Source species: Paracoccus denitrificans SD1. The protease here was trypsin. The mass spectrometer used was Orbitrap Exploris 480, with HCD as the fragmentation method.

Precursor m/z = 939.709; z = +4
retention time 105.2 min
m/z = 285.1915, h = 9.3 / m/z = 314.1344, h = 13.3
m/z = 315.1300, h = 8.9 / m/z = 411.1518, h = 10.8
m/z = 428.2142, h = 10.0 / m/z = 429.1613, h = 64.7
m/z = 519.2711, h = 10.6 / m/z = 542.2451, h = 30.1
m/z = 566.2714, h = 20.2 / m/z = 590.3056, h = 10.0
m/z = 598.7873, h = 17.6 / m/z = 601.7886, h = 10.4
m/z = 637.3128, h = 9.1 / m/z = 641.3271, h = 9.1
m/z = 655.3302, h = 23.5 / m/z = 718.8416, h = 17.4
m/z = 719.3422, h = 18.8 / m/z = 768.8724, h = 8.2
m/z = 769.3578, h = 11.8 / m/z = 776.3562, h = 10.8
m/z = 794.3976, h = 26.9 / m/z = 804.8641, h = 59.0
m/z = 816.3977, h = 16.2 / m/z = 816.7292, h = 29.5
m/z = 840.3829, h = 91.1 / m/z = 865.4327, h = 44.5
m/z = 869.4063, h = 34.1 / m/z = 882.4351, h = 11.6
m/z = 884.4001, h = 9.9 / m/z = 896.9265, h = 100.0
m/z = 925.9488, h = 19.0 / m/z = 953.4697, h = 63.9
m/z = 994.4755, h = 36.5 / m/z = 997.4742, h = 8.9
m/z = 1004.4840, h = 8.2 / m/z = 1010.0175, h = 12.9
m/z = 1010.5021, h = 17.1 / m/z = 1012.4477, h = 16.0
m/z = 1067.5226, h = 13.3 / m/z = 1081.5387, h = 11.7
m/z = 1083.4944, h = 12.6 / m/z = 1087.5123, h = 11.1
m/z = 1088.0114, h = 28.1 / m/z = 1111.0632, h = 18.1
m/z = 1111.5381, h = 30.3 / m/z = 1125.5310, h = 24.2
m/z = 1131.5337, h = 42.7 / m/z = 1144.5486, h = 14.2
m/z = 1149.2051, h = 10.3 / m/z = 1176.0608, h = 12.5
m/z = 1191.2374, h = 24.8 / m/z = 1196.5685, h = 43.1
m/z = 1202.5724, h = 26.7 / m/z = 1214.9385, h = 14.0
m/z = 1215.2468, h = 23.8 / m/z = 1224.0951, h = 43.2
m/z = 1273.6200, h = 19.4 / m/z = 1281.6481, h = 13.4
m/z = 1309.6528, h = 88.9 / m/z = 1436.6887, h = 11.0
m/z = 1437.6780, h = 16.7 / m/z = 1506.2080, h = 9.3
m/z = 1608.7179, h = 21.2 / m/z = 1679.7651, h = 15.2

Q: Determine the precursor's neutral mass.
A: It is 3754.807 Da, since (m/z − 1.00728) × 4 gives that value.

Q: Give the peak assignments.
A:
519.2711 y5
590.3056 y6 +A
794.3976 y8 +GF
865.4327 y9 +A
994.4755 y10 +E
1131.5337 y11 +H
566.2714 y11 2+
1202.5724 y12 +A
601.7886 y12 2+
1273.6200 y13 +A
637.3128 y13 2+
1436.6887 y14 +Y
718.8416 y14 2+
776.3562 y15 2+ +D
1608.7179 y16 +G
804.8641 y16 2+
1679.7651 y17 +A
840.3829 y17 2+
896.9265 y18 2+ +L
1010.0175 y20 2+ +LL
1067.5226 y21 2+ +D
1224.0951 y24 2+ +PES
816.3977 y24 3+
1437.6780 y28 2+
1506.2080 y29 2+ +H
1004.4840 y29 3+
1191.2374 y35 3+
428.2142 b5
882.4351 b9
1081.5387 b11 +AQ
1196.5685 b12 +D
598.7873 b12 2+
1309.6528 b13 +L
655.3302 b13 2+
869.4063 b17 2+
925.9488 b18 2+ +L
314.1344 internal PES
315.1300 internal AQD
429.1613 internal PESD
542.2451 internal PESDL
719.3422 y14 2+ 13C
816.7292 y24 3+ 13C

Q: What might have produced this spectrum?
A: LAGADAFVHAQDLPESDLLLAGDYAAHEAGFAAAMAR
P(correct): 98%

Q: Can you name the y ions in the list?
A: y5, y6, y8, y9, y10, y11, y12, y13, y14, y15, y16, y17, y18, y20, y21, y24, y28, y29 and y35.

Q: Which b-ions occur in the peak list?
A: b5, b9, b11, b12, b13, b17 and b18.

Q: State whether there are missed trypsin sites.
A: Missed cleavages: none.